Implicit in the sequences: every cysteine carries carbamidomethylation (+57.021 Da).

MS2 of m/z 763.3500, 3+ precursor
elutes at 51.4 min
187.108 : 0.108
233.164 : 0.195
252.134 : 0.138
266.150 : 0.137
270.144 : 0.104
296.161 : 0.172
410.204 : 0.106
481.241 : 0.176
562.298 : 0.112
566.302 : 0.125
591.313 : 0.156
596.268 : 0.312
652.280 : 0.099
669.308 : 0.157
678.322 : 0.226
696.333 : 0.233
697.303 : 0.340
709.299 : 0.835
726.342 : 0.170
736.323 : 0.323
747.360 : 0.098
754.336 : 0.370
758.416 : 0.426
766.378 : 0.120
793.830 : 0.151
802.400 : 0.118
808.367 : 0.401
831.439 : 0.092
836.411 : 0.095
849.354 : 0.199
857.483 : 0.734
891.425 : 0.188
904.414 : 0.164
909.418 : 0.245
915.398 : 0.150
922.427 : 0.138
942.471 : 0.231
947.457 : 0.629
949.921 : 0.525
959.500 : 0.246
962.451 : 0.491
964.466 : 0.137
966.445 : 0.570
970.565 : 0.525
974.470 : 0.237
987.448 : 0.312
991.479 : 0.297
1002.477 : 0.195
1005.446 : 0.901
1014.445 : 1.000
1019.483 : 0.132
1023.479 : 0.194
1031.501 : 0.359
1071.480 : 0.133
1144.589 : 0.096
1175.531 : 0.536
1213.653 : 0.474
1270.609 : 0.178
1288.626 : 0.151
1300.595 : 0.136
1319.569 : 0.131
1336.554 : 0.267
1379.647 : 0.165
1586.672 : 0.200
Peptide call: no peptide assigned
Precursor neutral mass: 2287.028 Da

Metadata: For digestion, trypsin was used. Spectra from Q Exactive.